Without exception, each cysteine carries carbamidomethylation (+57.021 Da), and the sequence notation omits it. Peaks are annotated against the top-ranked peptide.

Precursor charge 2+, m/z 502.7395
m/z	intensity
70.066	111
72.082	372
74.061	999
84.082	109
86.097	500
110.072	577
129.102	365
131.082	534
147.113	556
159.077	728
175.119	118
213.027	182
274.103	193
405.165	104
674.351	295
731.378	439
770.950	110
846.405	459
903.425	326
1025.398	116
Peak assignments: imm. P = 70.066, imm. V = 72.082, a1 = 74.061, imm. K-NH3 = 84.082, y1-H2O = 129.102, a2 = 131.082, y1 = 147.113, b2 = 159.077, b3 = 274.103, y6 = 674.351, y7 = 731.378, y8 = 846.405, y9 = 903.425
Leading candidate: TGDGPMEAVK (prob. 99%)
Mods: none
Theoretical neutral mass: 1003.4644 Da
Bond coverage: 5 of 9

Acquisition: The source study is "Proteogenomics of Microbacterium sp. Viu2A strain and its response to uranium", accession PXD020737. Source species: Microbacterium sp. Sample conditions: strain: Viu2A. Digest: trypsin. What were the spectra measured on? Q Exactive HF.